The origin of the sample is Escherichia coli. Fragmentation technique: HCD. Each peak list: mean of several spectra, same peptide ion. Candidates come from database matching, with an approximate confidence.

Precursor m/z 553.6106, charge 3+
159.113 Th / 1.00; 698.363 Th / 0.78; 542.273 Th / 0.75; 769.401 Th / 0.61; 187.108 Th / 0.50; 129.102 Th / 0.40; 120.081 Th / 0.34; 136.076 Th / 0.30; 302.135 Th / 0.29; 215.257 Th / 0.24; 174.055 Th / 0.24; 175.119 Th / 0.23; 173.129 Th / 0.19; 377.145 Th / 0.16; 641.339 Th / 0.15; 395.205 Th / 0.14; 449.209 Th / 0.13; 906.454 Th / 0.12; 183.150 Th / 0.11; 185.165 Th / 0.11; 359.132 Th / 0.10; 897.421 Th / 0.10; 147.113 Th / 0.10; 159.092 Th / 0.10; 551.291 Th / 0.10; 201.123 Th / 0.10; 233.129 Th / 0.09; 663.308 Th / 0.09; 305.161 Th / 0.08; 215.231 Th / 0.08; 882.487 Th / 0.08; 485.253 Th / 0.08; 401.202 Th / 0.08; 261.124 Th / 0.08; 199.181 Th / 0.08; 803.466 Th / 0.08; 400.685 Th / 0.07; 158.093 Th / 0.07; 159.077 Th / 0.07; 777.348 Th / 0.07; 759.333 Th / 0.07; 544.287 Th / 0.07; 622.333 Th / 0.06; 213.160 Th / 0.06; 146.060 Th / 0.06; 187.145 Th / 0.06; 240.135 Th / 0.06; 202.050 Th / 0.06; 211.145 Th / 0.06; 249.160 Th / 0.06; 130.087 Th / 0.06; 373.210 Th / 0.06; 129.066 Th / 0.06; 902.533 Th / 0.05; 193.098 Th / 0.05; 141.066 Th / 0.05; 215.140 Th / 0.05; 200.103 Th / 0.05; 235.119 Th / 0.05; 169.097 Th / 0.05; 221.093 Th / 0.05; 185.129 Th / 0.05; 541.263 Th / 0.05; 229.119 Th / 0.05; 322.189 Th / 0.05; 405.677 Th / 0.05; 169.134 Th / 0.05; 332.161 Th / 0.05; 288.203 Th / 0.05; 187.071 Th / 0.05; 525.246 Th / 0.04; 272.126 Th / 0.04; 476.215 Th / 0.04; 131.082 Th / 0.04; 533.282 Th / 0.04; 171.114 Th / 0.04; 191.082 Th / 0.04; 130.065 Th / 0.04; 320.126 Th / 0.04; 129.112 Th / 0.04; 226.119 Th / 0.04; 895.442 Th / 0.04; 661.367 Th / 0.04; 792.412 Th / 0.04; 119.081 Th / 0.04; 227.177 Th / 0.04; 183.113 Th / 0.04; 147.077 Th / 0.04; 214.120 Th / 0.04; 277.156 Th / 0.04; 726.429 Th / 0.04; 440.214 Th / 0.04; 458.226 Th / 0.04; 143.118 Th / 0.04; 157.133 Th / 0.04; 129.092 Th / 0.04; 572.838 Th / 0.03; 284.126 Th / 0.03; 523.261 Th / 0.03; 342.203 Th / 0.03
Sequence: SVDVGTW(diox)IAGVGYRF, almost certain
Theoretical neutral mass: 1657.8100 Da | Cleavages seen: 11 of 14 | Source protein: Outer membrane protein X (ompX, P0A917) | Residues: 157-171 | Order not fixed by the main ion series: S1-V2, T6-W7, R14-F15
Fragment annotation: imm(F) at 120.081 | internal-AG at 129.066 | imm(R) at 129.112 | internal-GT-CO at 131.082 | imm(Y) at 136.076 | internal-GT-H2O at 141.066 | internal-IA-CO at 157.133 | internal-GT at 159.077 | imm(W) at 159.092 | a2 at 159.113 | b2-H2O at 169.097 | internal-IA at 185.129 | b2 at 187.108 | internal-GY-CO at 193.098 | internal-GVG at 214.120 | internal-GY at 221.093 | internal-DVG at 272.126 | b3-H2O at 284.126 | b3 at 302.135 | y2-NH3 at 305.161 | internal-TW(diox) at 320.126 | y2 at 322.189 | internal-W(diox)I at 332.161 | internal-GTW(diox)-H2O at 359.132 | a4 at 373.210 | internal-GTW(diox) at 377.145 | b4 at 401.202 | b5-H2O at 440.214 | b5 at 458.226 | internal-VGTW(diox) at 476.215 | y3 at 485.253 | y4-NH3 at 525.246 | b6-H2O at 541.263 | y4 at 542.273 | y5 at 641.339 | y6 at 698.363 | b7-H2O at 759.333 | y7 at 769.401 | b7 at 777.348 | y8 at 882.487